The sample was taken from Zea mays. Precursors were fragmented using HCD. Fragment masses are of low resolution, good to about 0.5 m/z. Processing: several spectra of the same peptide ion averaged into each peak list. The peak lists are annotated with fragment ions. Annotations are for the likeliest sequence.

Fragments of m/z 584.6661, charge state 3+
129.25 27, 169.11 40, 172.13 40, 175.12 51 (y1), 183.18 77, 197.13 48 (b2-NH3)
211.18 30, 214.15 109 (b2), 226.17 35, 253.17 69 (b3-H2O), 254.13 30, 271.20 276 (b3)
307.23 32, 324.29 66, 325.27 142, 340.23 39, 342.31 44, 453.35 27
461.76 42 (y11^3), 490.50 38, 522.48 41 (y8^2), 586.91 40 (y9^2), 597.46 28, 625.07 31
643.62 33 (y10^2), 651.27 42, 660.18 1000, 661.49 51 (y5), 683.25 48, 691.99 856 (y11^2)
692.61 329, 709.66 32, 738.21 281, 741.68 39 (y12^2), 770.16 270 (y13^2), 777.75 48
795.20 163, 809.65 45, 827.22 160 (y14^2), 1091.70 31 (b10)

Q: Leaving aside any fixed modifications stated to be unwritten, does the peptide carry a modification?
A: Yes, oxidation on M13.

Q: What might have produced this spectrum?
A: VNGVPIELIRPEM(+15.99)LR
Confidence: very high, 99%

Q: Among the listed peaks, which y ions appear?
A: y1, y5, y8, y9, y10, y11, y12, y13 and y14.

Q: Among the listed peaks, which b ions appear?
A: b2, b3 and b10.